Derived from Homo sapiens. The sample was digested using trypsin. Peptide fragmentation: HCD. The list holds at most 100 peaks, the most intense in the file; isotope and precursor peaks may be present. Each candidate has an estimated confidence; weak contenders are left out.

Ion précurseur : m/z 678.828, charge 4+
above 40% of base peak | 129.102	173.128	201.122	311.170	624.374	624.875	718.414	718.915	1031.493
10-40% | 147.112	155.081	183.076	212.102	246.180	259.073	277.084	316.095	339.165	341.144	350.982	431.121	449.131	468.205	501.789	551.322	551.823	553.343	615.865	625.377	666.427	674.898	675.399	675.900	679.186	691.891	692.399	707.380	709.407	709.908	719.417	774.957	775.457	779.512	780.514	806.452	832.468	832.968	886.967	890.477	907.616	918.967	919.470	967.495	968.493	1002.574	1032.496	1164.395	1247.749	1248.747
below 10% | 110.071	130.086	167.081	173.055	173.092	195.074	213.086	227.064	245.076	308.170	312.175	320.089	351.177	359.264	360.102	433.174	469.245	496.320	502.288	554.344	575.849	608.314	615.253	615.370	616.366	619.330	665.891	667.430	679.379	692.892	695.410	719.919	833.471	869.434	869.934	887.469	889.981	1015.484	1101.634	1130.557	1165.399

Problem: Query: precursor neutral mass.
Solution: A neutral mass of 2711.283 Da follows from (m/z − 1.00728) × 4.

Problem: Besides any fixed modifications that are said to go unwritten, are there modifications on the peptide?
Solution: Yes; oxidation on M6.

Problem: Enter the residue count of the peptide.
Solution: Residue count: 25.

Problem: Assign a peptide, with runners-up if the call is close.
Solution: EAGVEM(+15.99)GDEDDLSTPNEKLLGHLVK (99%)

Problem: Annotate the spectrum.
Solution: immonium H = 110.071 | y1-H2O = 129.102 | y1-NH3 = 130.086 | y1 = 147.112 | int. GD = 173.055 | a2 = 173.092 | int. LS-CO = 173.128 | b2-H2O = 183.076 | int. LS = 201.122 | int. PN = 212.102 | int. DE-H2O = 227.064 | int. DE = 245.076 | y2 = 246.180 | int. EM(+15.99)-H2O = 259.073 | int. EM(+15.99) = 277.084 | int. LGH = 308.170 | int. M(+15.99)GD = 320.089 | b4-H2O = 339.165 | int. PNE = 341.144 | y3 = 359.264 | int. DED = 360.102 | int. GVEM(+15.99) = 433.174 | int. EM(+15.99)GD = 449.131 | b5-H2O = 468.205 | y4 = 496.320 | y5 = 553.343 | y5 M+1 = 554.344 | y10²⁺ = 575.849 | y11-H2O²⁺ = 615.370 | y11-NH3²⁺ = 615.865 | y11-NH3²⁺ M+1 = 616.366 | y11²⁺ = 624.374 | y11²⁺ M+1 = 624.875 | y11²⁺ M+2 = 625.377 | y12-H2O²⁺ = 665.891 | y6 = 666.427 | y6 M+1 = 667.430 | y12²⁺ = 674.898 | y12²⁺ M+1 = 675.399 | y12²⁺ M+2 = 675.900 | int. PNEKLL = 695.410 | y13-H2O²⁺ = 709.407 | y13-H2O²⁺ M+1 = 709.908 | y13²⁺ = 718.414 | y13²⁺ M+1 = 718.915 | y13²⁺ M+2 = 719.417 | y13²⁺ M+3 = 719.919 | y14²⁺ = 774.957 | y14²⁺ M+1 = 775.457 | y7 = 779.512 | y7 M+1 = 780.514 | y15²⁺ = 832.468 | y15²⁺ M+1 = 832.968 | y15²⁺ M+2 = 833.471 | y16²⁺ = 889.981 | y16²⁺ M+1 = 890.477 | b11 = 1164.395 | b11 M+1 = 1165.399 | y11 = 1247.749 | y11 M+1 = 1248.747

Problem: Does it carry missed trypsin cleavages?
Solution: 1, after K18.

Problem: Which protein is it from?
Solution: Aspartate--tRNA ligase, cytoplasmic (DARS1, P14868), residues 357 to 381.

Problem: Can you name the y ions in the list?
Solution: y1, y2, y3, y4, y5, y6, y7, y10, y11, y12, y13, y14, y15 and y16.

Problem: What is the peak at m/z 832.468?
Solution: mz=832.468; ion=y15²⁺; description=the last 15 residues (DLSTPNEKLLGHLVK), charge 2+